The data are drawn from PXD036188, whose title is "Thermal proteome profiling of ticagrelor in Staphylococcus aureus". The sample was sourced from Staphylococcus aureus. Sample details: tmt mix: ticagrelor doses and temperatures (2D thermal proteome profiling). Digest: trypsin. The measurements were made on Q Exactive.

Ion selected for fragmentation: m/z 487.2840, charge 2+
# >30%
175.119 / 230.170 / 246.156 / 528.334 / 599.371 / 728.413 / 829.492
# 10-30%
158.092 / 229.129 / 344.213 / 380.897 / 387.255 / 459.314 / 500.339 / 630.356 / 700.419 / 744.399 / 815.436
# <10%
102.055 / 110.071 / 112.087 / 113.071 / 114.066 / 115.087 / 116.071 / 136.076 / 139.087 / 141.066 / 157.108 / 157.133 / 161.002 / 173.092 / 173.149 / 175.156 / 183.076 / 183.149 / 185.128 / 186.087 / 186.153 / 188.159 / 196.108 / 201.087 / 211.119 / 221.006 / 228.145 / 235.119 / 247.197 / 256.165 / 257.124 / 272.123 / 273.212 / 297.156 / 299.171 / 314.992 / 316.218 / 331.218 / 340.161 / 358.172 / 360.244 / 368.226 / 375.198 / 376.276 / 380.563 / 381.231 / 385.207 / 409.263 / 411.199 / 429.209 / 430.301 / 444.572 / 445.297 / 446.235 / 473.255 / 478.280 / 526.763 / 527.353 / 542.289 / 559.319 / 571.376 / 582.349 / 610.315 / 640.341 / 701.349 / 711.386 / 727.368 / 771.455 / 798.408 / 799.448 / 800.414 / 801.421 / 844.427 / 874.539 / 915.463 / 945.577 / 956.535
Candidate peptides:
1. [TMT6plex]-NAIAEAR, probability 0.99
Mods: a TMT 6/10/11-plex tag on the N-terminus | Molecular formula: C38[13C]4H73N12[15N]O13 | Explained intensity: 67% | Bond coverage: 6 of 6 | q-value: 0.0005 | Organism: Staphylococcus aureus | Residues the ladder does not order: none
Fragment matches:
ion	m/z
y(2)	246.156
b(5)	728.413
y(1)	175.119
b(4)	599.371
b(3)	528.334
cleaved tag	230.170
b(1)	344.213
y(1)-NH3	158.092
y(2)-NH3	229.129
a(5)	700.419
y(6)	630.356
a(3)	500.339
a(2)	387.255
imm E	102.055
imm R-NH3	112.087
y(5)	559.319
a(1)	316.218
y(4)	446.235
b(6)	799.448
AE internal	201.087
y(4)-NH3	429.209
a(4)	571.376
parent-H2O^2+	478.280
b(5)-NH3	711.386
y(3)	375.198
AI internal	185.128
y(3)-NH3	358.172
y(1)-H2O	157.108
AEA internal	272.123
AE-CO internal	173.092
AIAE internal	385.207
a(6)	771.455
b(4)-NH3	582.349
AI-CO internal	157.133
y(5)-NH3	542.289
AE-H2O internal	183.076
y(2)-H2O	228.145
AIA internal	256.165